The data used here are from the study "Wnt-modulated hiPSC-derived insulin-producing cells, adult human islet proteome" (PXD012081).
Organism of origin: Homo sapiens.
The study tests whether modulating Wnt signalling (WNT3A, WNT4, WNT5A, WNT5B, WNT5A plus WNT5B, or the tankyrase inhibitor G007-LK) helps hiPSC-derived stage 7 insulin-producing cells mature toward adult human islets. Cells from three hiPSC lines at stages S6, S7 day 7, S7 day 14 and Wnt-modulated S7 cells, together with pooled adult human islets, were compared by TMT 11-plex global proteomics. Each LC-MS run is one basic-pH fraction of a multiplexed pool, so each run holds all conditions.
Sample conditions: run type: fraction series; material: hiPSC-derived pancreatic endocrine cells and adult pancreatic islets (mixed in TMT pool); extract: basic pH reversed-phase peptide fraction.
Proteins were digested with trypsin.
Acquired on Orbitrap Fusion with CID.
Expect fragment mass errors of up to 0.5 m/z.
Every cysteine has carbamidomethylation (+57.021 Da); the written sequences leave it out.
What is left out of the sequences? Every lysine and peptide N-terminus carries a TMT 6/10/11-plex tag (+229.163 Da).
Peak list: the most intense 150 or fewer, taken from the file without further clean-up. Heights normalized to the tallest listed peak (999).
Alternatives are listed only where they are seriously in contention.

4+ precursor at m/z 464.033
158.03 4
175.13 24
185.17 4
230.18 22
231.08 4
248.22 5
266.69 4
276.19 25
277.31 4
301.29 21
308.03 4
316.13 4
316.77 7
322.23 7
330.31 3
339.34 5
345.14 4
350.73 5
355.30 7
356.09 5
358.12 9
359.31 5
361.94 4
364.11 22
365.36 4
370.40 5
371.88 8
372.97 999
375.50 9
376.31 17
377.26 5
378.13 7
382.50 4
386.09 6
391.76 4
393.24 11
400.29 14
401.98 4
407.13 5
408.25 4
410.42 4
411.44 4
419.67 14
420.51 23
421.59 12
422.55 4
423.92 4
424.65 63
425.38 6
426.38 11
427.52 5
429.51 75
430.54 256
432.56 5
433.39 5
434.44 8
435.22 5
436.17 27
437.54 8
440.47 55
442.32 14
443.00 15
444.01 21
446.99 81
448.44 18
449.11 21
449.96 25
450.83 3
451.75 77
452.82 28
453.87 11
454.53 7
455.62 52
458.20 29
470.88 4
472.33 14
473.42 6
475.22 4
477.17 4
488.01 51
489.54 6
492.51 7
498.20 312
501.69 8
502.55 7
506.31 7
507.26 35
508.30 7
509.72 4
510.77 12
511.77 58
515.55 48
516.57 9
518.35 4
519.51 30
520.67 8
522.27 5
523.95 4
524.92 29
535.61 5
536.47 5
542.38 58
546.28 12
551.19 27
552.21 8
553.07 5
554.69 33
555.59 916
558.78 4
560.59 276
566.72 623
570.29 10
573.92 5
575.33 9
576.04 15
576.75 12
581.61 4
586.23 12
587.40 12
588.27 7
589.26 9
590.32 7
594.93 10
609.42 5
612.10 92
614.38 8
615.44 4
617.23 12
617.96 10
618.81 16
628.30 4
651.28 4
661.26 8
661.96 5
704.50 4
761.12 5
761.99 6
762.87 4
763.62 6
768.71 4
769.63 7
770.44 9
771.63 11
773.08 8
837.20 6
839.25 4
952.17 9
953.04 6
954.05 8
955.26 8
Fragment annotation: 175.13 [y1 +R], 372.97 [y4^2+ +LVK], 430.54 [y5^2+ +D], 440.47 [b3^2+ +YKE], 498.20 [b4^2+ +D], 555.59 [b5^2+ +D], 612.10 [b6^2+ +L], 560.59 [b8^3+ +VK]
Proposed sequence: YKEDDLVKR
P(correct): 98%
PTMs: only the fixed ones
Elemental formula: C75[13C]12H144N17[15N]3O23
Calculated mass: 1852.1027 Da
Explained intensity: 55%
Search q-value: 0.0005
From protein: Mechanosensitive cation channel TMEM63B (TMEM63B, Q5T3F8)
Position in protein: 232-240